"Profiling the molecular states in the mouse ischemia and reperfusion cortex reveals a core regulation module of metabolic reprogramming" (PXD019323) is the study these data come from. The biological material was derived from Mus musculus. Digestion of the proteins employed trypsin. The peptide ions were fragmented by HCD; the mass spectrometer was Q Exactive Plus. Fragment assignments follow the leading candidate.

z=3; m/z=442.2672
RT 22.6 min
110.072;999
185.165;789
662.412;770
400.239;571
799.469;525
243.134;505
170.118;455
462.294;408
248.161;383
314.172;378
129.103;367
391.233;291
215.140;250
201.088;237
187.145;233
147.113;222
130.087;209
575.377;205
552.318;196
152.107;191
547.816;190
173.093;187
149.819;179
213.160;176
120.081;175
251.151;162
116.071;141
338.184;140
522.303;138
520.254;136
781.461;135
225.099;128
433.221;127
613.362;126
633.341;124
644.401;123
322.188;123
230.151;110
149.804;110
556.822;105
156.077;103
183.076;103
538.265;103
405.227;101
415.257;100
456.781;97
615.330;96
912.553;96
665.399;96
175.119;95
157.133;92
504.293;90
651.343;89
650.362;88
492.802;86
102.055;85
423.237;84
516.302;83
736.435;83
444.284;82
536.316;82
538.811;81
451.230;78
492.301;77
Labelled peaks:
imm E: 102.055
imm H: 110.072
y2-NH3++: 116.071
y1-H2O+: 129.103
y1-NH3+: 130.087
y1+: 147.113
int EA-CO: 173.093
int EA-H2O: 183.076
a2+: 185.165
int EA: 201.088
b2+: 213.160
int LE-CO: 215.140
int HS: 225.099
y2-H2O+: 230.151
int LE: 243.134
y2+: 248.161
int LH: 251.151
int LEA: 314.172
int ALH: 322.188
int LHS: 338.184
y6-H2O++: 391.233
y6++: 400.239
int SIK(+86.04): 415.257
y3-H2O+: 444.284
int EALH: 451.230
y7++: 456.781
y3+: 462.294
y8++: 492.301
y8++ M+1: 492.802
int SIK(+86.04)T: 516.302
y9-H2O++: 547.816
int HSIK(+86.04): 552.318
y9++: 556.822
y4+: 575.377
y10++: 613.362
y5-H2O+: 644.401
y5+: 662.412
y6-H2O+: 781.461
y6+: 799.469
y7+: 912.553
Ranked matches:
- VLEALHSIK(+86.04)TK | 90%
Elemental formula: C60H105N15O18 | Calculated monoisotopic mass: 1323.7762 Da | Mass error: +2.7 ppm | Cleavages seen: 10 of 10 | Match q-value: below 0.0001 | Protein match: Carbonic anhydrase 2 (Ca2, P00920) | Measured neutral mass: 1323.780 Da